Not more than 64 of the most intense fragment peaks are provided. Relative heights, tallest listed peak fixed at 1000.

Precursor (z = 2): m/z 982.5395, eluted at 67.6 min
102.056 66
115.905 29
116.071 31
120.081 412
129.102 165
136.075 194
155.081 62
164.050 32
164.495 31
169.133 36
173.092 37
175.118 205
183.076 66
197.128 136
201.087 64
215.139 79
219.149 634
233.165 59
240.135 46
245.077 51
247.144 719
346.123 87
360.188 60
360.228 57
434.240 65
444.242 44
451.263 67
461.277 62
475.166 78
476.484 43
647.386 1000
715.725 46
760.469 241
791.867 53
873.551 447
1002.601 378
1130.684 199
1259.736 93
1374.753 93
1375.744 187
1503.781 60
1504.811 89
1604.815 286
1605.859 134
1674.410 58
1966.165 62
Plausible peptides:
1. VFITEDEKELLPVYLR (secure)
PTMs: none
Theoretical neutral mass: 1963.0666 Da
Mass error: -1.1 ppm
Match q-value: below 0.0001
Measured neutral mass: 1963.064 Da
Peaks accounted for: 102.056 imm(E), 120.081 imm(F), 136.075 imm(Y), 169.133 internal PV-CO, 175.118 y1, 197.128 internal PV, 215.139 internal IT, 219.149 a2, 245.077 internal ED, 247.144 b2, 346.123 internal TED, 360.188 internal PVY, 360.228 b3, 434.240 y3-NH3, 451.263 y3, 461.277 b4, 475.166 internal TEDE, 647.386 y5, 760.469 y6, 873.551 y7, 1002.601 y8, 1130.684 y9, 1259.736 y10, 1374.753 y11, 1503.781 y12

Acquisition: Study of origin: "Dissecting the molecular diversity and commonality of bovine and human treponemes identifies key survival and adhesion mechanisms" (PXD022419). Conditions of this sample: material: cell pellet. Proteins were digested with trypsin. The instrument in this experiment was Q Exactive.